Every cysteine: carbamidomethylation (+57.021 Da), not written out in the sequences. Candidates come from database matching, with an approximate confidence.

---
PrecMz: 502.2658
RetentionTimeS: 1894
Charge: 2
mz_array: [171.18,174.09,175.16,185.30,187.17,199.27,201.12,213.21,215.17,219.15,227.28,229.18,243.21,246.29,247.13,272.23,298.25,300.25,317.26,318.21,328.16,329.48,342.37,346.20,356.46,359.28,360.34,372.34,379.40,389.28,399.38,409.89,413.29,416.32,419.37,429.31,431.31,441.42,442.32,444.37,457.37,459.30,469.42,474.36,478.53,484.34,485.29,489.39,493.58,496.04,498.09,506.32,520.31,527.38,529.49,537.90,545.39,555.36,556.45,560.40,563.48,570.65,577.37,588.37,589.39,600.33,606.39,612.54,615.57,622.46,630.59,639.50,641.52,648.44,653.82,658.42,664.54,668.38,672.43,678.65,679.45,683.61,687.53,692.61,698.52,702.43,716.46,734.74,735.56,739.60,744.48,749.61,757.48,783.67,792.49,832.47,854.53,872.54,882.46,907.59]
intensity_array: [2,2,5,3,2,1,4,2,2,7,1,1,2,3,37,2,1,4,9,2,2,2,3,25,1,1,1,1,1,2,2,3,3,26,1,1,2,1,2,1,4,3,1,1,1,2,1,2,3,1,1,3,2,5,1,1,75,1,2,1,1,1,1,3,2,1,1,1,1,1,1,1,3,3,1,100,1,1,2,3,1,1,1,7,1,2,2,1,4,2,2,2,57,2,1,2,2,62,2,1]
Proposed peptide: MDVLEVAAR
Probability correct: 99%
Modified residues: none; Formula: C42H74N12O14S; Intensity explained: 75%; Bonds covered: 8 of 8; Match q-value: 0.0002; Precursor neutral mass: 1002.517 Da; Order not fixed by the main ion series: none
Peaks accounted for:
  175.16 y1
  219.15 a2
  246.29 y2
  247.13 b2
  300.25 y3-NH3
  317.26 y3
  328.16 b3-H2O
  346.20 b3
  416.32 y4
  431.31 a4
  459.30 b4
  527.38 y5-H2O
  545.39 y5
  588.37 b5
  641.52 y6-NH3
  658.42 y6
  757.48 y7
  872.54 y8

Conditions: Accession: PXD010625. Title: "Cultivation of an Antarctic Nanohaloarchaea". Experimental condition: run type: fraction series; organism: Candidatus Nanohaloarchaeum antarcticus with Halorubrum lacusprofundi (enrichment co-culture); material: cells (whole cell protein extract); extract: SDS-PAGE gel slice, in-gel trypsin digest; fraction: gel slice 52-95 kDa. The protein sample was treated with trypsin for digestion. Spectra were acquired on Orbitrap Fusion Lumos. Fragments were measured at unit resolution, so match them within 0.5 m/z.